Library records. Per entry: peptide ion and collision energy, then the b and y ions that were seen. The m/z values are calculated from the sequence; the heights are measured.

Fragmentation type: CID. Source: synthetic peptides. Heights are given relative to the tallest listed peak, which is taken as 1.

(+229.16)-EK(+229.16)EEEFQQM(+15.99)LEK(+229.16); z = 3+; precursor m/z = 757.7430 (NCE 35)
376.276 ... 0.33 [y1]
423.260 ... 0.11 [b3^2]
487.782 ... 0.44 [b4^2]
505.318 ... 0.56 [y2]
552.303 ... 0.33 [b5^2]
618.402 ... 0.44 [y3]
625.837 ... 0.22 [b6^2]
689.866 ... 1.00 [b7^2]
827.413 ... 0.78 [b9^2]
883.955 ... 0.33 [b10^2]
893.496 ... 0.11 [y5]
948.477 ... 0.33 [b11^2]
1021.555 ... 0.11 [y6]
1103.599 ... 0.11 [b5]

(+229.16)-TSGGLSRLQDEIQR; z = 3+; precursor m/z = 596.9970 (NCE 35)
175.119 ... 0.03 [y1]
303.178 ... 0.02 [y2]
331.218 ... 0.02 [b1]
416.262 ... 0.11 [y3]
418.250 ... 0.02 [b2]
444.759 ... 0.07 [b7^2]
475.271 ... 0.02 [b3]
501.301 ... 0.02 [b8^2]
529.291 ... 0.02 [y8^2]
532.293 ... 0.09 [b4]
545.304 ... 0.45 [y4]
565.330 ... 0.10 [b9^2]
622.843 ... 1.00 [b10^2]
645.377 ... 0.09 [b5]
657.860 ... 0.01 [y11^2]
660.331 ... 0.08 [y5]
686.371 ... 0.05 [y12^2]
687.365 ... 0.49 [b11^2]
729.887 ... 0.13 [y13^2]
732.409 ... 0.03 [b6]
743.907 ... 0.25 [b12^2]
788.390 ... 0.07 [y6]
807.936 ... 0.38 [b13^2]
901.474 ... 0.08 [y7]

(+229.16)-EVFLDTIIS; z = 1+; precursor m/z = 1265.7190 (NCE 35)
359.213 ... 0.02 [b1]
458.281 ... 0.06 [b2]
605.350 ... 0.08 [b3]
718.434 ... 0.12 [b4]
833.461 ... 0.57 [b5]
934.508 ... 0.37 [b6]
1047.592 ... 0.84 [b7]
1160.676 ... 1.00 [b8]

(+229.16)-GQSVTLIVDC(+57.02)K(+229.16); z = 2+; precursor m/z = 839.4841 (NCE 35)
287.192 ... 0.03 [b1]
376.276 ... 0.07 [y1]
415.250 ... 0.08 [b2]
502.282 ... 0.12 [b3]
536.306 ... 1.00 [y2]
601.351 ... 0.19 [b4]
651.333 ... 0.23 [y3]
702.398 ... 0.15 [b5]
750.402 ... 0.29 [y4]
815.482 ... 0.24 [b6]
863.486 ... 0.21 [y5]
928.567 ... 0.29 [b7]
976.570 ... 0.11 [y6]
1027.635 ... 0.15 [b8]
1077.618 ... 0.26 [y7]
1142.662 ... 0.73 [b9]
1176.686 ... 0.06 [y8]
1263.718 ... 0.07 [y9]
1302.693 ... 0.05 [b10]
1391.777 ... 0.01 [y10]

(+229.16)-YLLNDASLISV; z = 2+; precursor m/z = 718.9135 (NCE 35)
318.202 ... 0.22 [y3]
919.509 ... 0.11 [b6]
1006.541 ... 0.33 [b7]
1119.625 ... 1.00 [b8]
1232.709 ... 0.22 [b9]

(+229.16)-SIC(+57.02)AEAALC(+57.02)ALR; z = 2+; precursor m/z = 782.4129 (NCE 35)
288.203 ... 0.03 [y2]
317.202 ... 0.41 [b1]
359.240 ... 0.06 [y3]
430.286 ... 0.35 [b2]
519.271 ... 0.14 [y4]
590.317 ... 0.48 [b3]
632.355 ... 0.17 [y5]
661.354 ... 0.35 [b4]
703.392 ... 0.27 [y6]
774.429 ... 0.60 [y7]
790.397 ... 0.55 [b5]
861.434 ... 0.51 [b6]
903.472 ... 0.39 [y8]
932.471 ... 0.82 [b7]
974.509 ... 0.50 [y9]
1045.555 ... 0.51 [b8]
1134.539 ... 1.00 [y10]
1205.586 ... 0.17 [b9]
1247.624 ... 0.47 [y11]
1276.623 ... 0.21 [b10]
1389.707 ... 0.23 [b11]